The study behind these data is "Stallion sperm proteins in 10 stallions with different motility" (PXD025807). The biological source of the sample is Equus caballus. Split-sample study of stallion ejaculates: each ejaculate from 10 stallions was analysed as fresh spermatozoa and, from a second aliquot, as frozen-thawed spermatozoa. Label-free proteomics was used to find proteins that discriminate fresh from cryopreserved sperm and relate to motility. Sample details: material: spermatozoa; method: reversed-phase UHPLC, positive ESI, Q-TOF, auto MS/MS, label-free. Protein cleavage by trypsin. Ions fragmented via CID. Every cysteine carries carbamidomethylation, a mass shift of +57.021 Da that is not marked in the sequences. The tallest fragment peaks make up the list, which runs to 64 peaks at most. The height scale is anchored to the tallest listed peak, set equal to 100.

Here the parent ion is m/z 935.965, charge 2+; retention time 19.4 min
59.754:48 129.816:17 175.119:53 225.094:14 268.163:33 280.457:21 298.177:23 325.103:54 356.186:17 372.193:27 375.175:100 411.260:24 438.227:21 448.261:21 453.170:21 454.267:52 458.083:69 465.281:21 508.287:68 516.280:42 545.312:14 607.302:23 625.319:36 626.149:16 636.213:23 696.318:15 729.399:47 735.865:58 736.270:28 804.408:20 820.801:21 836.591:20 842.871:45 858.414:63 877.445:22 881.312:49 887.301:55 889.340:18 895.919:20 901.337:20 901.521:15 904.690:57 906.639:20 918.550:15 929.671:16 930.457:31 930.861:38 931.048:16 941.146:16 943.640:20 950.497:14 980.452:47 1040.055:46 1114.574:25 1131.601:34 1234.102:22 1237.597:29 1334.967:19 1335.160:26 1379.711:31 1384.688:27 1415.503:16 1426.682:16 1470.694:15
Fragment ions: [(175.12, "y1"), (516.28, "y6"), (607.30, "b6-H2O"), (625.32, "b6"), (735.87, "y14(2+)"), (1114.57, "y11-NH3"), (1131.60, "y11"), (1426.68, "b13"), (1470.69, "y14")]
Candidate peptides:
1) GVMLSHDNITWTAGAAAR, 90%
Mods: none
Molecular formula: C80H127N25O25S
Bond coverage: 6 of 17
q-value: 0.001
Organism: Equus caballus
Neutral mass: 1869.915 Da
Order taken from the database: G1-L4, S5-H6, N8-T12, G14-A17